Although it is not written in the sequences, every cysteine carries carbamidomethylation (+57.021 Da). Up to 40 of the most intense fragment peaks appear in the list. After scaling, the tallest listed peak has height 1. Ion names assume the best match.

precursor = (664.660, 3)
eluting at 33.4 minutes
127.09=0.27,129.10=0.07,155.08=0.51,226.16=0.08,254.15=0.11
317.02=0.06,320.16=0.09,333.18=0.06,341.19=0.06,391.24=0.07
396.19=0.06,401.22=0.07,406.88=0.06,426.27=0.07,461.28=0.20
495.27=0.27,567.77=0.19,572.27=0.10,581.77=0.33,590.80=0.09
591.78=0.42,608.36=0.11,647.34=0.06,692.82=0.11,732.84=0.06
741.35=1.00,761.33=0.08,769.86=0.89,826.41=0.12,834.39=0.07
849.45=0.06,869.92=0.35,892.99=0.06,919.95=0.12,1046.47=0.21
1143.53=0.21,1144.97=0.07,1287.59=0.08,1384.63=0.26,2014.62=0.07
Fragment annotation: 333.18 is y3, 461.28 is y4, 834.39 is y7, 1046.47 is y9, 1143.53 is y10, 572.27 is y10++, 1287.59 is y12, 1384.63 is y13, 692.82 is y13++, 741.35 is y14++, 769.86 is y15++, 826.41 is y16++, 869.92 is y17++, 155.08 is b2, 254.15 is b3, 341.19 is b4, 849.45 is b10, 129.10 is y1-H2O, 591.78 is y11-H2O++, 732.84 is y14-NH3++, 761.33 is y15-NH3++, 127.09 is a2, 226.16 is a3
Call: GPVSLGPPSGPPDEEDKGEK (near certain)
Elemental formula: C85H134N22O33
Theoretical neutral mass: 1990.9484 Da
Intensity explained: 74%
Cleavages seen: 12 of 19
Precursor neutral mass: 1990.958 Da

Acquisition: Sample organism: Homo sapiens. Fragmentation mode: HCD.